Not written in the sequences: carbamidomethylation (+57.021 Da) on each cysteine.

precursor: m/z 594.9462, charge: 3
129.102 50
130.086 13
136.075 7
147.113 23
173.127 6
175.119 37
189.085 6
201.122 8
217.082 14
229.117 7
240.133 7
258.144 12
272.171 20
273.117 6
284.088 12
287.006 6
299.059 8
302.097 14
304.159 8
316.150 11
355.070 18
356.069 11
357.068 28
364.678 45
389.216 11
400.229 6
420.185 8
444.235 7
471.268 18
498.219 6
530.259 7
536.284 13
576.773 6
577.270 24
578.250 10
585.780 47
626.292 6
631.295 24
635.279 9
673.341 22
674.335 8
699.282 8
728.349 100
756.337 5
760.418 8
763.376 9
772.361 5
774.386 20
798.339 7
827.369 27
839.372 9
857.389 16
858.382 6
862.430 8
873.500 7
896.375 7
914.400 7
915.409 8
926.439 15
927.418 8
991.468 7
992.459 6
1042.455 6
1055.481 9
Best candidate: KPGPGM(ox)N(deam)GAVEPCAQPR (weak) or KP(ox)GPGMN(deam)GAVEPCAQPR (very weak) or KPGP(ox)GMN(deam)GAVEPCAQPR (very weak)
Same sequence; the site is what is uncertain.
Protein match: Na(+)/H(+) exchange regulatory cofactor NHE-RF3 (Pdzk1, Q9JIL4)
Residues: 118-134
Organism: Mus musculus
Measured neutral mass: 1781.817 Da
Explained peaks under the best match:
- y1, 175.12
- y2, 272.17
- y3, 400.23
- y4, 471.27
- y5, 631.30
- y5^2, 316.15
- y6, 728.35
- y6^2, 364.68
- y7, 857.39
- b8, 756.34
- b9, 827.37
- b10, 926.44
- b11, 1055.48
- b12^2, 576.77
- b9-64, 763.38

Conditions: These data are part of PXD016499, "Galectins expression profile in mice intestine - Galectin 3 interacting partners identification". The sample was obtained from Mus musculus. Experimental condition: strain: C57BL/6; material: jejunum enterocytes. Peptides were produced with trypsin as the protease. MS/MS fragmentation: HCD.